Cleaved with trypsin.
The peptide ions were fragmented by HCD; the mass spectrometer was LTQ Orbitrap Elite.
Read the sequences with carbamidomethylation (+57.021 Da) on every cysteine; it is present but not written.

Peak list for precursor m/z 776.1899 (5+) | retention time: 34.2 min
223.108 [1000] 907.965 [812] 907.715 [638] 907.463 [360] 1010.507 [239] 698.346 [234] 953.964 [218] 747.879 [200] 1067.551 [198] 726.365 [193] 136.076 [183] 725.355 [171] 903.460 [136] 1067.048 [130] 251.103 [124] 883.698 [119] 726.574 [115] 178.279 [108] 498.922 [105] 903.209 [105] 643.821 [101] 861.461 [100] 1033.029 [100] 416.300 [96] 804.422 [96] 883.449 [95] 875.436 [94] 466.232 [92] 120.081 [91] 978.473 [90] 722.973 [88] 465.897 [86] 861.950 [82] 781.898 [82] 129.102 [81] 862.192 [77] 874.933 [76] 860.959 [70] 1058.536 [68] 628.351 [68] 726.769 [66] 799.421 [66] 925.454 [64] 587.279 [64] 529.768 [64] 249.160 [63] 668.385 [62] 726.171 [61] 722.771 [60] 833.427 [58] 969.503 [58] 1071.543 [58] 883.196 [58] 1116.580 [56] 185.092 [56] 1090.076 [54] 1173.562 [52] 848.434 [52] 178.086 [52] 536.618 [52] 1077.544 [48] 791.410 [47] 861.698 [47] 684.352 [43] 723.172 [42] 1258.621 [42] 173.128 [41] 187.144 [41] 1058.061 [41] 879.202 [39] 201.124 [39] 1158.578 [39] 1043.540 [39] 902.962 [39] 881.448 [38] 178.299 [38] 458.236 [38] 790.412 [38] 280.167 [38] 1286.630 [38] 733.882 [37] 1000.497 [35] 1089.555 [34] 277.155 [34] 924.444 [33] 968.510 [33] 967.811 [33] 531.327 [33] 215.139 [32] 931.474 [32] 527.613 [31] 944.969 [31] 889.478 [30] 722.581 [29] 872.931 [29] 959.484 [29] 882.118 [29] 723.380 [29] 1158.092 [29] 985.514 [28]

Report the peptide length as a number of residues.
34 residues long.

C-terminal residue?
K = lysine.

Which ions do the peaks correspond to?
y3 +LRK 416.300; y4 +D 531.327; y5 +H 668.385; y6 +M 799.421; y8 +CV 1058.536; y8^2 529.768; y9 +D 1173.562; y9^2 587.279; y10 +L 1286.630; y10^2 643.821; y11^2 +Y 725.355; y12^2 +L 781.898; y14^2 +GE 874.933; y15^2 +T 925.454; y16^2 +G 953.964; y17^2 +L 1010.507; y18^2 +I 1067.048; y19^2 +V 1116.580; y20^3 +H 790.412; y21^3 +E 833.427; y23^3 +SG 881.448; y24^3 +E 924.444; y26^3 +VE 1000.497; y32^5 726.171; b2 +SY 251.103; b16^2 872.931; b22^2 1158.092; y1-18 129.102; y16-18^2 944.969; b10-17 1089.555; a2 223.108; immonium Y 136.076; y14^2 M+1 875.436; y18^2 M+1 1067.551

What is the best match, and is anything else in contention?
SYPSLTTKVEESGEHVILGTGELYLDCVMHDLRK, probability 99%